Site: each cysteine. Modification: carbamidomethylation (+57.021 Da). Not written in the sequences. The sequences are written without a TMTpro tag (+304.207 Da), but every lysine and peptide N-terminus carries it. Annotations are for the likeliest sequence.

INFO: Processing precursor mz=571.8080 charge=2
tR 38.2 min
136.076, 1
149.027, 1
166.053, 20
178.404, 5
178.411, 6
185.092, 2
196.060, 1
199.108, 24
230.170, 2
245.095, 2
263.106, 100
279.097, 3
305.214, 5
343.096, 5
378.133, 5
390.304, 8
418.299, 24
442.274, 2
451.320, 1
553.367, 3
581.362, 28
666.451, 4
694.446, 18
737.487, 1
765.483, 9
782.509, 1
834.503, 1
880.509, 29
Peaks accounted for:
y1 +M(ox) 166.053
y2 +P 263.106
y3 +D 378.133
b1 +L 418.299
b2 +Y 581.362
b3 +L 694.446
b4 +A 765.483
b5 +D 880.509
y2-CH4SO 199.108
y2-H2O 245.095
a1 390.304
a2 553.367
a3 666.451
a4 737.487
imm. Y 136.076
intact tag 305.214
Sequence: LYLADPM(ox) [0.99]
Modifications: oxidation on M7; Formula: C46[13C]7H84N8[15N]2O15S; Monoisotopic mass: 1141.6014 Da; Matched intensity: 90%; Backbone bonds with an ion: 6 of 6; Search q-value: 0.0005; Protein's organism: Homo sapiens; Precursor neutral mass: 1141.601 Da; Peptide ends: one end was not made by the enzyme; Order taken from the database: none

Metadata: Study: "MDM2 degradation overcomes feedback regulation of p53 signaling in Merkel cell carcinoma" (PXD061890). Species: Homo sapiens. Protease for the digest: trypsin. Fragmentation was carried out by HCD, with Orbitrap Fusion Lumos as the instrument.